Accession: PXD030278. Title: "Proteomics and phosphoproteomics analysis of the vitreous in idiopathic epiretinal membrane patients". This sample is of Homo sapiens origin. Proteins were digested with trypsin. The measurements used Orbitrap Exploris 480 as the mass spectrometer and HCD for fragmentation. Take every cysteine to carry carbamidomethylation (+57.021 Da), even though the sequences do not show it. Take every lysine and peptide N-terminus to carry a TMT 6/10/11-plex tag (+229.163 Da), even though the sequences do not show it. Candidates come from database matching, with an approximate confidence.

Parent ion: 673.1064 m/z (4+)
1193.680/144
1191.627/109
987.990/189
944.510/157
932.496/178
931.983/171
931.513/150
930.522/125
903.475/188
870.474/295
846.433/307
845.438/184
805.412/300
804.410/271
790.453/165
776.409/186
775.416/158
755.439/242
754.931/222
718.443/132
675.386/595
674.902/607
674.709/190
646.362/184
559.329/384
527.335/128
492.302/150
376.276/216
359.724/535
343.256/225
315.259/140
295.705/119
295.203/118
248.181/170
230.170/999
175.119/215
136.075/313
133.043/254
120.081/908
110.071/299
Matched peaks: 230.170 = cleaved tag, 120.081 = immonium F, 359.724 = y4(2+), 559.329 = b3, 136.075 = immonium Y, 804.410 = b5, 133.043 = immonium C(cam), 343.256 = b1, 175.119 = y1, 315.259 = a1, 718.443 = y4, 930.522 = y6, 295.203 = y3(2+)
Suggested sequence: ITDNMFCAGYKPDEGKR (prob. 0.90)
Mods: only the fixed ones | Calculated mass: 2688.3972 Da | Error: -0.3 ppm | Matched intensity: 43% | Cleavages seen: 7 of 16 | Protein match: Prothrombin (F2, P00734) | Taxon: Homo sapiens | Observed mass: 2688.396 Da | Stretches of unproven order: T2-D3, N4-M5, F6-K11, P12-D13, G15-K16